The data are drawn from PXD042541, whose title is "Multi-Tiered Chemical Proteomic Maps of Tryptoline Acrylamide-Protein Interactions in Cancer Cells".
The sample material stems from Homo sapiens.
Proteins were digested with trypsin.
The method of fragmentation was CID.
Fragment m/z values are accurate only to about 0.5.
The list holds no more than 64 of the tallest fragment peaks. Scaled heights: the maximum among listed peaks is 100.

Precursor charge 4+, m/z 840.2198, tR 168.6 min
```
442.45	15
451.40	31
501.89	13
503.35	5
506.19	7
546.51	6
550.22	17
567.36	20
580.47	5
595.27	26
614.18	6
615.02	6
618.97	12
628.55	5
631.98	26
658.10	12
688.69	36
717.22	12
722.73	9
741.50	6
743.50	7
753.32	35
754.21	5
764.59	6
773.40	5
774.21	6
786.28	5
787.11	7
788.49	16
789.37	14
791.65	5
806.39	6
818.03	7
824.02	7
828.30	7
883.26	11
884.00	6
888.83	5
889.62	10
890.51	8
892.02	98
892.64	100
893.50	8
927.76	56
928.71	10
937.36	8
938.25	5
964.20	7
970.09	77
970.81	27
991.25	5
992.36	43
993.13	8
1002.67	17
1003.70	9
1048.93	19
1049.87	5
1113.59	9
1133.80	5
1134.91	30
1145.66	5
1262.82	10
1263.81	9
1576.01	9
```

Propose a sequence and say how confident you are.
[TMTpro]-LLWGDIMELEAPLEESESQK[TMTpro]K[TMTpro]
Estimated confidence: very strong, 99%
Not ruled out: none close

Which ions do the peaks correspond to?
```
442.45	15 [y2++]
451.40	31 [y1]
501.89	13 [b6++]
503.35	5 [a2]
506.19	7 [y3++]
546.51	6 [?]
550.22	17 [y4++]
567.36	20 [b7++]
580.47	5 [?]
595.27	26 [y10+++]
614.18	6 [?]
615.02	6 [?]
618.97	12 [y11+++]
628.55	5 [?]
631.98	26 [b8++]
658.10	12 [y6++]
688.69	36 [?]
717.22	12 [b3]
722.73	9 [y7++]
741.50	6 [?]
743.50	7 [?]
753.32	35 [b10++]
754.21	5 [?]
764.59	6 [?]
773.40	5 [?]
774.21	6 [?]
786.28	5 [?]
787.11	7 [y8++]
788.49	16 [b11++]
789.37	14 [?]
791.65	5 [?]
806.39	6 [?]
818.03	7 [?]
824.02	7 [?]
828.30	7 [?]
883.26	11 [?]
884.00	6 [?]
888.83	5 [?]
889.62	10 [b5]
890.51	8 [?]
892.02	98 [y10++]
892.64	100 [?]
893.50	8 [?]
927.76	56 [y11++]
928.71	10 [?]
937.36	8 [?]
938.25	5 [?]
964.20	7 [?]
970.09	77 [?]
970.81	27 [?]
991.25	5 [?]
992.36	43 [y12++]
993.13	8 [?]
1002.67	17 [b6]
1003.70	9 [b6 isotope]
1048.93	19 [y13++]
1049.87	5 [?]
1113.59	9 [y14++]
1133.80	5 [?]
1134.91	30 [?]
1145.66	5 [?]
1262.82	10 [b8]
1263.81	9 [b8 isotope]
1576.01	9 [b11]
```